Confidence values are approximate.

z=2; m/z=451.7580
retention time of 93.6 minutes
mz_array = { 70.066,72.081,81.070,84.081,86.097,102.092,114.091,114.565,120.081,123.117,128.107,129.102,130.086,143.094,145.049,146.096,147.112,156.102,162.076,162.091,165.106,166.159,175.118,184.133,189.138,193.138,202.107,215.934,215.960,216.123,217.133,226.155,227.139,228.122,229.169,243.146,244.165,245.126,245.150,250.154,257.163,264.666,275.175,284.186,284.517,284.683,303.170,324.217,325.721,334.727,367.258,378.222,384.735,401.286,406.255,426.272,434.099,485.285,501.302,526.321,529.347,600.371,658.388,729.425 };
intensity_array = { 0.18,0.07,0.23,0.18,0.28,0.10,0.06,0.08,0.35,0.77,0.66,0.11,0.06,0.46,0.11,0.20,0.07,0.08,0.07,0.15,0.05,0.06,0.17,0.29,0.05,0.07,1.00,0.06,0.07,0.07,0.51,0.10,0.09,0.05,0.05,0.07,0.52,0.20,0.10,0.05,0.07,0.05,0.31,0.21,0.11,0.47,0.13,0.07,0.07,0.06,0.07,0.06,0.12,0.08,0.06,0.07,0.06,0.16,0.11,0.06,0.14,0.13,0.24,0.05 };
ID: [+26.0157]-FAEQLIR (confidence 0.70)
Ion assignments: Imm-L/I = 86.10, Imm-F = 120.08, a1 = 146.10, y1 = 175.12, a2 = 217.13, b2 = 245.13, y3 = 401.29, y4 = 529.35, y5 = 658.39, y6 = 729.43

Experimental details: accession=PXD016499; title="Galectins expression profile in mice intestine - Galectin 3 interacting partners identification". The specimen is from Mus musculus. Experimental condition: strain: C57BL/6; material: jejunum enterocytes. The digestion used trypsin. Fragmentation mode: HCD.